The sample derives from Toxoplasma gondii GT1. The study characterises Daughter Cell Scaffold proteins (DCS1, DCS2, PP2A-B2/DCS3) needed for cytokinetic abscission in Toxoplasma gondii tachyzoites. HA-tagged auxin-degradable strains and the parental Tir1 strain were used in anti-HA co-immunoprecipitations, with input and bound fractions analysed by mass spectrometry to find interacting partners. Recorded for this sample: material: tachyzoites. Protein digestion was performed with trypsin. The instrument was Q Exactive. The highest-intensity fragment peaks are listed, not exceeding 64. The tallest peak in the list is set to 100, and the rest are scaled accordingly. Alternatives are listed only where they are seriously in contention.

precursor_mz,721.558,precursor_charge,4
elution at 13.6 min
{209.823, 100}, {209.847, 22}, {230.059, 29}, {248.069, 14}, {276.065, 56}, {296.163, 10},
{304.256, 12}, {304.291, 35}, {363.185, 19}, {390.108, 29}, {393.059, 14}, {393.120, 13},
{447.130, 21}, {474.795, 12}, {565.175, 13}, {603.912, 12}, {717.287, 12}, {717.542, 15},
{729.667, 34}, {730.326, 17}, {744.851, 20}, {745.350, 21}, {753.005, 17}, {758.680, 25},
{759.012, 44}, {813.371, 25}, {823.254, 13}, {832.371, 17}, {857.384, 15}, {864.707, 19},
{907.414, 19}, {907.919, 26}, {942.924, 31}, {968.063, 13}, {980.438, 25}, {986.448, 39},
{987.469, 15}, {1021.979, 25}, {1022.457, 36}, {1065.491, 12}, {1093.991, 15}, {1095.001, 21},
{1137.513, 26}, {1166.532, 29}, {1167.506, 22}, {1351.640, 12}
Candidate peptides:
* C[+57.0215]DNGYSGSASATSHHGKGESGSEGSLSEK (prob. 99%)
Theoretical neutral mass: 2882.2009 Da | Backbone bonds with an ion: 16 of 28 | Residues whose order the peaks leave open: C1-D2, T12-S13, G16-K17, G18-E19, S20-L26, S27-K29
Marked peaks: 363.185 is y3; 980.438 is y10; 1166.532 is y12; 1351.640 is y14; 744.851 is y15++; 813.371 is y16++; 907.414 is y18++; 942.924 is y19++; 986.448 is y20++; 1021.979 is y21++; 1065.491 is y22++; 1093.991 is y23++; 729.667 is y23+++; 1137.513 is y24++; 758.680 is y24+++; 276.065 is b2; 390.108 is b3; 447.130 is b4; 823.254 is b8-H2O; 248.069 is a2; 717.287 is p-NH3++++; 717.542 is p-NH3++++ isotope; 745.350 is y15++ isotope; 759.012 is y24+++ isotope; 907.919 is y18++ isotope